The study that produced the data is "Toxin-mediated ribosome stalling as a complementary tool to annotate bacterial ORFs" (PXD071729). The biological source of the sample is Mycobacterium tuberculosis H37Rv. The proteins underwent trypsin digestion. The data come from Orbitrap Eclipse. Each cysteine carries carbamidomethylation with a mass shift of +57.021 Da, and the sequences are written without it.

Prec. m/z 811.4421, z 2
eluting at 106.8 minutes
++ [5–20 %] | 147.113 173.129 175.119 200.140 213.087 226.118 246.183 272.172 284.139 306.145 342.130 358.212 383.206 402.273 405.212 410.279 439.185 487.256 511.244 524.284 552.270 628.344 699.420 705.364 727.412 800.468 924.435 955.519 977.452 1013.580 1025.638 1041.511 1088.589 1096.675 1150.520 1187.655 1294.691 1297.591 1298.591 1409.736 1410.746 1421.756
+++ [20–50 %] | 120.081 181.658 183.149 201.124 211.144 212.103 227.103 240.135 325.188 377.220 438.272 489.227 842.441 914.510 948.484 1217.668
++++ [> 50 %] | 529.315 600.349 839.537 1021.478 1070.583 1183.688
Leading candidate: VTGFFGVNTVAPWVK
Confidence: firm
Modifications: none | Mass error: +2.0 ppm | Backbone bonds with an ion: 10 of 14 | From protein: Possible epoxide hydrolase EphF (Epoxide hydratase) (Arene-oxide hydratase) (ephF, P96811) | Residues: 125-139 | Observed mass: 1620.870 Da
Labelled peaks: imm F = 120.08; y1 = 147.11; a2 = 173.13; b2 = 201.12; b3-H2O = 240.14; y2 = 246.18; int TGF = 306.15; a4 = 377.22; int PWV = 383.21; b4 = 405.21; y4 = 529.32; y5 = 600.35; y6 = 699.42; y7 = 800.47; y8 = 914.51; y9 = 1013.58; y11 = 1217.67; y13 = 1421.76
Probably co-isolated: LPNISASVPQLVAAIK, charge 2, m/z 810.99; its peaks: b2 = 211.14; b3 = 325.19; y4 = 402.27; b4 = 438.27; y8 = 839.54; y10 = 1025.64; y11 = 1096.68